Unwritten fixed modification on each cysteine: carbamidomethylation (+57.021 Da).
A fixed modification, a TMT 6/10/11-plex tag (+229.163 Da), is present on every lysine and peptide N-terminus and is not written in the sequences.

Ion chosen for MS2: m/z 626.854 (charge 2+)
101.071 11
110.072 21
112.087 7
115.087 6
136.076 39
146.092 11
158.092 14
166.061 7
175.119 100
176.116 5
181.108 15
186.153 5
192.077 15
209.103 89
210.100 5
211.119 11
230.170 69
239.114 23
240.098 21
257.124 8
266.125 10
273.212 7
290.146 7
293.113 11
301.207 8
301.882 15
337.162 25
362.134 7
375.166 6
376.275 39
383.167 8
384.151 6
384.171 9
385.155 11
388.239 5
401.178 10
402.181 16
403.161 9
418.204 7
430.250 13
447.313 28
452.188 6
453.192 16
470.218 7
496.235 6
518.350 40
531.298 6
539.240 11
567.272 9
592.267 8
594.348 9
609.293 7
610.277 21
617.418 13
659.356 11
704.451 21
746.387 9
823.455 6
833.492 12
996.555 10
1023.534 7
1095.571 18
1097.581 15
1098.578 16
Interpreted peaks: y1 = 376.28, y3 = 594.35, y5 = 823.46, b1 = 301.21, b2 = 430.25, b3 = 531.30, b4 = 659.36, b5 = 746.39, a1 = 273.21, imm Q = 101.07, intact tag = 230.17
Top candidate: AETQSMK, probable
Formula: C47[13C]8H95N11[15N]2O17S
Calculated mass: 1251.6899 Da
Source protein: Filamin-A-interacting protein 1 (Filip1, Q9CS72)
Position in protein: 1189-1195
Order not shown by the fragments: none

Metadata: This one is from Mus musculus. The sample: material: heart; mixed conditions: sexes and strains or genotypes in one TMT set; fraction: 3. For digestion, trypsin was used. The measurements used Q Exactive HF as the mass spectrometer and HCD for fragmentation.